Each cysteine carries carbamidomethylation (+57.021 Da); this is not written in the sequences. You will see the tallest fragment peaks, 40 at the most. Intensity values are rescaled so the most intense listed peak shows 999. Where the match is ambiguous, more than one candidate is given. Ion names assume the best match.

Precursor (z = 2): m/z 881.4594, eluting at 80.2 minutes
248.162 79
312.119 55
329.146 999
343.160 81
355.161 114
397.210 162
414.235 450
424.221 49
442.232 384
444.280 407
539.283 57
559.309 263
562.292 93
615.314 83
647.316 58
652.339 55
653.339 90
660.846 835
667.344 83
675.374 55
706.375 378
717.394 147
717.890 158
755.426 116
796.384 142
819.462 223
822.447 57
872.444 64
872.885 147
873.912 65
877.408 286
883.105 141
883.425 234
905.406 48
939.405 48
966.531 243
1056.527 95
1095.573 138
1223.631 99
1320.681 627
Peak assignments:
ion	m/z
y2 +TK	248.162
y4 +PV	444.280
y5 +D	559.309
y6 +F	706.375
y7 +L	819.462
y8 +F	966.531
y9 +E	1095.573
y10 +Q	1223.631
y11 +P	1320.681
y11 2+	660.846
y12 2+ +L	717.394
b3 +VND	329.146
b4 +L	442.232
b5 +P	539.283
b6 +Q	667.344
b7 +E	796.384
b9 +FL	1056.527
y11-NH3 2+	652.339
b3-NH3	312.119
b4-H2O	424.221
a4	414.235
precursor-H2O 2+	872.444
internal NDL	343.160
internal PQE	355.161
internal PQEFL	615.314
y12 2+ isotope	717.890
What it could be:
* VNDLPQEFLFDPVTK 99%
Mods: none; Formula: C82H124N18O25; Calculated monoisotopic mass: 1760.8985 Da; Mass error: +3.3 ppm; Explained intensity: 80%; Cleavages seen: 10 of 14; Observed mass: 1760.904 Da; Order not shown by the fragments: V1-D3, P12-V13, T14-K15

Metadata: organism=Adineta vaga. Recorded for this sample: material: whole animal soluble protein extract. Enzyme used for proteolysis: trypsin. Spectra were acquired on timsTOF Pro.